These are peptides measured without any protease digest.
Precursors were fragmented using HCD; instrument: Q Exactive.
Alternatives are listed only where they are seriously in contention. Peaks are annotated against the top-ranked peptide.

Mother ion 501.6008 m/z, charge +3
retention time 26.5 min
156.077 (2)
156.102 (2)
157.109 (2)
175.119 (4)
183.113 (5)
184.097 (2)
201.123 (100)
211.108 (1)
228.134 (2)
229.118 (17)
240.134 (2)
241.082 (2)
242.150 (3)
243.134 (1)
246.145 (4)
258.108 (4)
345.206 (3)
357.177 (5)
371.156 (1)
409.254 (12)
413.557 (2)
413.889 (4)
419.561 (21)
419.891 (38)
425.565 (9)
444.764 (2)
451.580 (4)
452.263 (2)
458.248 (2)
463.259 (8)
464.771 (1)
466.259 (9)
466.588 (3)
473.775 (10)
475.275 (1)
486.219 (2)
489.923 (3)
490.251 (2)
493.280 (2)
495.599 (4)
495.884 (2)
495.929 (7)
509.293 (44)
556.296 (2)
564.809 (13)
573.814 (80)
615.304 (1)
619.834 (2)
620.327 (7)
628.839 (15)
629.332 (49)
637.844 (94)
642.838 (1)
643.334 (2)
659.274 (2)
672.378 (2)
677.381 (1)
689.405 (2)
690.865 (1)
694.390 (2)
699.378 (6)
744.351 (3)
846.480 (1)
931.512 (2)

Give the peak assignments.
175.12,y1 +R
475.28,y4 +GRS
689.41,y6 +TI
345.21,y6^2
409.25,y7^2 +K
473.78,y8^2 +E
509.29,y9^2 +A
573.81,y10^2 +E
637.84,y11^2 +Q
425.57,y11^3
694.39,y12^2 +L
463.26,y12^3
229.12,b2 +DL
357.18,b3 +Q
486.22,b4 +E
157.11,y1-18
458.25,y4-17
672.38,y6-17
464.77,y8-18^2
564.81,y10-18^2
628.84,y11-18^2
629.33,y11-17^2
211.11,b2-18
201.12,a2
495.60,p-18^3
495.93,p-17^3
242.15,int. LQ
258.11,int. QE

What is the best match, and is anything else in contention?
1. DLQEAEKTIGRSR - 99%